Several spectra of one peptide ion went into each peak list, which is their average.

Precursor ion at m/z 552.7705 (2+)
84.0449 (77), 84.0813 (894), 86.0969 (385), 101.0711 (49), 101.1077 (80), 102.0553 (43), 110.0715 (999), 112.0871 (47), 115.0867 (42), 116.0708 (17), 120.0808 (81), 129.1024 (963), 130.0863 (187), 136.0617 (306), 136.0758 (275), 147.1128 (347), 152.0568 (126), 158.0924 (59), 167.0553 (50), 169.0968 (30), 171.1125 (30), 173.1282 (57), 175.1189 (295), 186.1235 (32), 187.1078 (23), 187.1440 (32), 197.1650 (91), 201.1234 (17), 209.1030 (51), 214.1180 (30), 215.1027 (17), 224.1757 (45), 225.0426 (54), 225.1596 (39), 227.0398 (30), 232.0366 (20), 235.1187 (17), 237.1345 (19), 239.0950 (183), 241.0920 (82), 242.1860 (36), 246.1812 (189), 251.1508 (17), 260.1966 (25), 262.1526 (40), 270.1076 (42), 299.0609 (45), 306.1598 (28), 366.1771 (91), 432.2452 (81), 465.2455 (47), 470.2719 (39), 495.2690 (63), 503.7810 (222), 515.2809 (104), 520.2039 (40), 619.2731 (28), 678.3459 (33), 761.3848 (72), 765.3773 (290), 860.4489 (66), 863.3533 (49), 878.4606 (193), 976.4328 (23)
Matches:
1) KLSYT(+79.97)GEVK: 80%
2) KLS(+79.97)YTGEVK: 15%
Same sequence; the site is what is uncertain.
Protein match: Transaldolase B (talB, P0A870)
Fragment assignments for the leading candidate: imm(E-H2O) at 84.0449, imm(K-NH3) at 84.0813, imm(L/I) at 86.0969, a1 at 101.1077, imm(E) at 102.0553, y1-H2O at 129.1024, y1-NH3 at 130.0863, imm(Y) at 136.0758, y1 at 147.1128, b2-H2O at 224.1757, b2-NH3 at 225.1596, b2 at 242.1860, y2 at 246.1812, y4 at 432.2452, parent-H3PO4++ at 503.7810, y5-H3PO4 at 515.2809, y6-H3PO4 at 678.3459, b7-H3PO4 at 761.3848, y7-H3PO4 at 765.3773, b8-H3PO4 at 860.4489, y7 at 863.3533, y8-H3PO4 at 878.4606, y8 at 976.4328

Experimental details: Material from Escherichia coli was analysed. Fragmentation was done with HCD.